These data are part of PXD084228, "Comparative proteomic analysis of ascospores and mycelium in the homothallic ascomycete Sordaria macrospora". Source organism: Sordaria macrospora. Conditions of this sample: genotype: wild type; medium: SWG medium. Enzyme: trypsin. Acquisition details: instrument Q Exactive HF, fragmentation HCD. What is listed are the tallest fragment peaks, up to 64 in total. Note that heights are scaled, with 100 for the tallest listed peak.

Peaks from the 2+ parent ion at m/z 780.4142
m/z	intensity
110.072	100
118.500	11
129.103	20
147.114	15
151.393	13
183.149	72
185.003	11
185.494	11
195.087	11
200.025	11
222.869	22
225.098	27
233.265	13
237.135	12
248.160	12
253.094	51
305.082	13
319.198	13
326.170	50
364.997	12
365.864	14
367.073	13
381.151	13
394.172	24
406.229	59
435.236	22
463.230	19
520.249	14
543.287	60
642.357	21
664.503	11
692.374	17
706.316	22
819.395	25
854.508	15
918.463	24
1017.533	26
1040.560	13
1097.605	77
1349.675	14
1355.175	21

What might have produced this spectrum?
PIDHGADIVVHSATK
Probability correct: 0.99
Alternative assignments: -

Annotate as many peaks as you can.
y1+ at 147.11 | y2+ at 248.16 | y3+ at 319.20 | y4+ at 406.23 | y5+ at 543.29 | y6+ at 642.36 | y8+ at 854.51 | y10+ at 1040.56 | y11+ at 1097.61 | y13+ at 1349.68 | b3+ at 326.17 | b4+ at 463.23 | b5+ at 520.25 | b7+ at 706.32 | b8+ at 819.40 | b9+ at 918.46 | b10+ at 1017.53 | y1-H2O+ at 129.10 | a2+ at 183.15 | a4+ at 435.24 | HG internal at 195.09 | HS internal at 225.10 | VH internal at 237.14 | DH internal at 253.09 | DHGA internal at 381.15 | immonium H at 110.07

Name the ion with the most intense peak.
Assignment for m/z 110.072: immonium H, i.e. the immonium ion of histidine.